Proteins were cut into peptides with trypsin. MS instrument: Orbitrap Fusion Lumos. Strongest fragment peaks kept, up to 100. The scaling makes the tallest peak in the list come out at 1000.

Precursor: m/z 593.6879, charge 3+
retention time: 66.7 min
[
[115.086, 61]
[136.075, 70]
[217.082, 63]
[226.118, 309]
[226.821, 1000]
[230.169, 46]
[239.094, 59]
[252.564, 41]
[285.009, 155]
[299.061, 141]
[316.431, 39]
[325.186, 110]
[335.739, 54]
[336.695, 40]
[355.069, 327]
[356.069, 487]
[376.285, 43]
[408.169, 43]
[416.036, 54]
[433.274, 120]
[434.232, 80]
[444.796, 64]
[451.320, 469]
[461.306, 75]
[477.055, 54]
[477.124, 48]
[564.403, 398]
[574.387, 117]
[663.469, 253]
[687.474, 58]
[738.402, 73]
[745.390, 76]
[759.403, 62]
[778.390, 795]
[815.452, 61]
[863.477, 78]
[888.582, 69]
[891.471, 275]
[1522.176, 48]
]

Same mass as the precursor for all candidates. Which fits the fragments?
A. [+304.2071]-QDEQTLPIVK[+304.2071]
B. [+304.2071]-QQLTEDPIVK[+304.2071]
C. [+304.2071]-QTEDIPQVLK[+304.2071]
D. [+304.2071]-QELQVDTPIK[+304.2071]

Selected: C, [+304.2071]-QTEDIPQVLK[+304.2071]. b and y ions that find a matching peak: 3 for A, 3 for B, 8 for C and 3 for D.

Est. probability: 0.99
Fragment assignments: 451.320 -> y1; 564.403 -> y2; 663.469 -> y3; 888.582 -> y5; 444.796 -> y5++; 433.274 -> b1; 778.390 -> b4; 891.471 -> b5; 863.477 -> a5; 325.186 -> internal PQV